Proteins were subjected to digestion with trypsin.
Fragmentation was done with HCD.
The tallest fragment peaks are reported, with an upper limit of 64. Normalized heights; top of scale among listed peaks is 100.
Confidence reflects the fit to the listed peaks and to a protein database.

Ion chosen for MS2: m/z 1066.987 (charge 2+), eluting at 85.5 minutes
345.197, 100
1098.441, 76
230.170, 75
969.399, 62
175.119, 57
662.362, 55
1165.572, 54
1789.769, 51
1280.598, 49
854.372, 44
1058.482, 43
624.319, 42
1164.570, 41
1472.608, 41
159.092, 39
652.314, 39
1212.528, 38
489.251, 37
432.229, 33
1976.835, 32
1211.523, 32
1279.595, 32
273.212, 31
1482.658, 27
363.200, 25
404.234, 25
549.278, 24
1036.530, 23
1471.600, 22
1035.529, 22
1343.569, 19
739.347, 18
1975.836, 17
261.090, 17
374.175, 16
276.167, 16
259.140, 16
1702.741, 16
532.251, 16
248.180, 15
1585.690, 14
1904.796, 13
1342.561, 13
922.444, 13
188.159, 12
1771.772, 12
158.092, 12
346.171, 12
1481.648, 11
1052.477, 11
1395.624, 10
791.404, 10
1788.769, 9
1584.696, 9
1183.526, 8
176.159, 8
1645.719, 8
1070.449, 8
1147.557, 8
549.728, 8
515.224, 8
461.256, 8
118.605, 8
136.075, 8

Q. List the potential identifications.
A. [TMT6plex]-DSGYSDDEIMELWSTR (confidence 0.99)

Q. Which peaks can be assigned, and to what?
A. 345.20 [b1+], 1098.44 [b8+], 230.17 [cleaved tag], 969.40 [b7+], 175.12 [y1+], 662.36 [y5+], 1165.57 [y9+ isotope], 1280.60 [y10+ isotope], 854.37 [b6+], 1058.48 [parent-NH3++], 624.32 [a4+], 1164.57 [y9+], 159.09 [Imm-W], 652.31 [b4+], 1212.53 [b9+ isotope], 489.25 [b3+], 432.23 [b2+], 1211.52 [b9+], 1279.60 [y10+], 363.20 [y3+], 404.23 [a2+], 549.28 [y4+], 1036.53 [y8+ isotope], 1471.60 [b11+], 1035.53 [y8+], 1343.57 [b10+ isotope], 739.35 [b5+], 261.09 [internal ME], 374.18 [internal EIM], 276.17 [y2+], 259.14 [y2-NH3+], 532.25 [y4-NH3+], 1585.69 [b12+ isotope], 1342.56 [b10+], 922.44 [y7+], 158.09 [y1-NH3+], 346.17 [y3-NH3+], 1481.65 [y12+], 791.40 [y6+], 1788.77 [y15+], 1584.70 [b12+], 1183.53 [a9+], 1070.45 [a8+], 461.26 [a3+], 136.08 [Imm-Y]

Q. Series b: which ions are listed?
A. b1, b2, b3, b4, b5, b6, b7, b8, b9, b10, b11 and b12.

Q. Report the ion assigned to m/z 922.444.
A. Ion: y7+. m/z: 922.444. Corresponds to the last 7 residues (MELWSTR), charge 1+.